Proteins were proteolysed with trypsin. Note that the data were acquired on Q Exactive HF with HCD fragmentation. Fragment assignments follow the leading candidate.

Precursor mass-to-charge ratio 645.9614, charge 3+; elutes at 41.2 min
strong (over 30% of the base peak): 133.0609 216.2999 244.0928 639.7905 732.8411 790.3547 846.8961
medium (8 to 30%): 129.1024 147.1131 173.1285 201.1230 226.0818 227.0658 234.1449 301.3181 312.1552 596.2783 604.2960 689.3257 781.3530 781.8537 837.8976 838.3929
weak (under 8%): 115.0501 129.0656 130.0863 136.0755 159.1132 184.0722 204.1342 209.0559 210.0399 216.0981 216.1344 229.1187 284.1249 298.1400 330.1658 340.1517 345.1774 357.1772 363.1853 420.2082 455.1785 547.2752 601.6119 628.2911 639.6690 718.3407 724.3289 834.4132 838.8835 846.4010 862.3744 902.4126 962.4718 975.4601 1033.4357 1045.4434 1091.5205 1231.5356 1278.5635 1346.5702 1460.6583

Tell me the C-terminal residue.
Residue: lysine (K).

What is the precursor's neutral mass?
That works out to 1934.862 Da: (m/z − 1.00728) × 3.

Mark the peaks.
m/z 147.1131: y1 +K
m/z 234.1449: y2 +S
m/z 363.1853: y3 +E
m/z 547.2752: y5 +PS
m/z 604.2960: y6 +G
m/z 718.3407: y7 +N
m/z 596.2783: y11++
m/z 1278.5635: y12 +S
m/z 639.7905: y12++
m/z 689.3257: y13++ +V
m/z 732.8411: y14++ +S
m/z 790.3547: y15++ +D
m/z 846.8961: y16++ +L
m/z 244.0928: b2 +DQ
m/z 357.1772: b3 +L
m/z 129.1024: y1-H2O
m/z 130.0863: y1-NH3
m/z 216.1344: y2-H2O
m/z 345.1774: y3-H2O
m/z 724.3289: y14-NH3++
m/z 781.3530: y15-H2O++
m/z 837.8976: y16-H2O++
m/z 902.4126: y17-NH3++
m/z 226.0818: b2-H2O
m/z 227.0658: b2-NH3
m/z 340.1517: b3-NH3
m/z 455.1785: b4-NH3
m/z 216.0981: a2
m/z 201.1230: LD-CO internal
m/z 229.1187: LD internal
m/z 781.8537: y15-H2O++ 13C
m/z 838.3929: y16-H2O++ 13C

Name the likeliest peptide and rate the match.
DQLDSVSGRMENGPSESK [very strong]